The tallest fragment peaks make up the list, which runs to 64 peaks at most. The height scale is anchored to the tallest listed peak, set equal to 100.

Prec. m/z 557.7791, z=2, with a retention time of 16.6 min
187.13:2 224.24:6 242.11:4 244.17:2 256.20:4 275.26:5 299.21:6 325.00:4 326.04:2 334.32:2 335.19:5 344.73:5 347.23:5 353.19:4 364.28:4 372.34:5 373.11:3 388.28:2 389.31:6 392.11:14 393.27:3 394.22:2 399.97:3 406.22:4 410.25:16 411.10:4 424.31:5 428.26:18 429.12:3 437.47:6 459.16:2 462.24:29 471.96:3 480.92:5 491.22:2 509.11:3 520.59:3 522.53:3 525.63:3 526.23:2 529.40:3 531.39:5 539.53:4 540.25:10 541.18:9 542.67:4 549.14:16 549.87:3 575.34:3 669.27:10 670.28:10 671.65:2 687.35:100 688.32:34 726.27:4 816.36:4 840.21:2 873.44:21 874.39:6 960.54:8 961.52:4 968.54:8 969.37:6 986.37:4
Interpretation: GPSGEP(+15.99)GKNGAK - 0.75; alternatively other - 0.25
Explained peaks:
187.13 2 ?
224.24 6 b3-H2O
242.11 4 b3
244.17 2 ?
256.20 4 ?
275.26 5 y3
299.21 6 b4
325.00 4 ?
326.04 2 ?
334.32 2 ?
335.19 5 ?
344.73 5 ?
347.23 5 ?
353.19 4 ?
364.28 4 ?
372.34 5 y4-NH3
373.11 3 ?
388.28 2 ?
389.31 6 y4
392.11 14 ?
393.27 3 ?
394.22 2 ?
399.97 3 ?
406.22 4 ?
410.25 16 b5-H2O
411.10 4 b5-H2O+i
424.31 5 ?
428.26 18 b5
429.12 3 b5+i
437.47 6 ?
459.16 2 ?
462.24 29 ?
471.96 3 ?
480.92 5 ?
491.22 2 ?
509.11 3 ?
520.59 3 ?
522.53 3 ?
525.63 3 ?
526.23 2 ?
529.40 3 ?
531.39 5 ?
539.53 4 ?
540.25 10 ?
541.18 9 ?
542.67 4 ?
549.14 16 p-H2O²⁺
549.87 3 ?
575.34 3 ?
669.27 10 ?
670.28 10 ?
671.65 2 ?
687.35 100 y7
688.32 34 y7+i
726.27 4 ?
816.36 4 ?
840.21 2 ?
873.44 21 y9
874.39 6 y9+i
960.54 8 y10
961.52 4 y10+i
968.54 8 b11
969.37 6 b11+i
986.37 4 ?

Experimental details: The sample was prepared from Mus musculus. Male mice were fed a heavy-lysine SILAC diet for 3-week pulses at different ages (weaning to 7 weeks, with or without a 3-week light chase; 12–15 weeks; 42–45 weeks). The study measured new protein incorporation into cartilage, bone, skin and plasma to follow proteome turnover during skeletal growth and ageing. Bone/cartilage: DTT/IAA, 4 M GuHCl, trypsin; plasma and cryomilled skin: urea/SDS extraction, methanol/chloroform precipitation, trypsin; C18 SPE. Nano-LC (50 cm EASY-Spray, 60 min gradient) on Orbitrap Fusion Lumos or Q Exactive HF. Conditions of this sample: treatment: pulsed SILAC heavy lysine diet. Digested with trypsin. The spectra were recorded with CID fragmentation. MS2 resolution: low (0.5 m/z tolerance).